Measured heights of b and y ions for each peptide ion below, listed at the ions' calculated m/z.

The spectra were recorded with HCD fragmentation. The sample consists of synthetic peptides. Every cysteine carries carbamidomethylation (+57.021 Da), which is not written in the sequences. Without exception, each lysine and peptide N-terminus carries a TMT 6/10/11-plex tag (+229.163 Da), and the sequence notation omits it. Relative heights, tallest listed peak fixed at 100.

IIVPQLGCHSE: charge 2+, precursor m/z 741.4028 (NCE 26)
555.41	100 b3
667.88	95 b10 2+
624.36	85 b9 2+
927.40	58 y8
1110.65	55 b8
372.15	51 y3
780.52	32 b5
456.34	29 b2
343.25	28 b1
589.20	28 y5
893.60	26 b6
950.62	22 b7
702.29	20 y6
532.18	14 y4
1139.55	13 y10
1026.47	10 y9
235.09	3 y2
652.46	2 b4
830.35	1 y7

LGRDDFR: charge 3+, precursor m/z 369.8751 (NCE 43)
322.19	100 y2
175.12	58 y1
393.72	26 b5 2+
343.25	23 b1
400.28	18 b2
336.21	16 b4 2+
437.21	14 y3
552.24	9 y4
383.19	7 y6 2+
278.69	6 b3 2+

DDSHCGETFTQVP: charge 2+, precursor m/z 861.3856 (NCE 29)
754.32	100 b11 2+
803.85	53 b12 2+
690.29	29 b10 2+
566.23	25 b8 2+
515.71	23 b7 2+
639.77	23 b9 2+
684.32	11 b4
1030.41	9 b7
460.22	7 b2
345.20	6 b1
116.07	4 y1
1131.46	4 b8
1278.53	4 b9
215.14	3 y2
547.26	2 b3

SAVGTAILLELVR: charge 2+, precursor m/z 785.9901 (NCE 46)
716.41	100 b6
175.12	80 y1
317.20	64 b1
388.24	55 b2
829.50	53 b7
645.38	44 b5
387.27	29 y3
487.31	27 b3
544.33	20 b4
942.58	19 b8
274.19	10 y2
1084.67	9 y10
516.31	7 y4
629.40	7 y5
742.48	6 y6
926.60	6 y8
428.29	4 y7 2+
855.57	4 y7
1183.74	4 y11
1254.78	4 y12
1027.65	3 y9
1055.67	3 b9
1184.71	3 b10

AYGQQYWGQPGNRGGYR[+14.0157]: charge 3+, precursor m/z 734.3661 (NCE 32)
777.41	100 b5
940.47	83 b6
189.13	76 y1
301.21	58 b1
649.35	54 b4
445.73	42 y8 2+
464.27	40 b2
466.24	33 y4
521.29	27 b3
1006.98	23 b16 2+
950.95	20 y16 2+
869.41	19 y15 2+
868.43	15 b13 2+
631.31	14 y11 2+
1183.57	13 b8
1311.63	13 b9
890.46	11 y8
538.27	10 y10 2+
409.22	9 y3
509.76	9 y9 2+
311.67	8 y5 2+

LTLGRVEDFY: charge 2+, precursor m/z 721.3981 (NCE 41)
557.33	100 b8 2+
444.30	46 b2
343.25	39 b1
1099.54	35 y9
385.76	32 b5 2+
614.41	29 b4
499.81	26 b7 2+
182.08	23 y1
998.49	12 y8
885.41	10 y7
329.15	7 y2
1113.65	7 b8
630.86	6 b9 2+

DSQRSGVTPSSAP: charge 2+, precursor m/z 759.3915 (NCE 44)
116.07	100 y1
345.20	31 b1
622.83	24 b10 2+
187.11	22 y2
530.78	17 b8 2+
666.34	15 b11 2+
430.72	13 b6 2+
560.29	12 b3
1173.59	11 y12
959.51	9 b7
432.23	8 b2
480.26	8 b7 2+
716.39	7 b4
1060.56	7 b8
458.22	6 y5
860.44	6 b6
579.31	5 b9 2+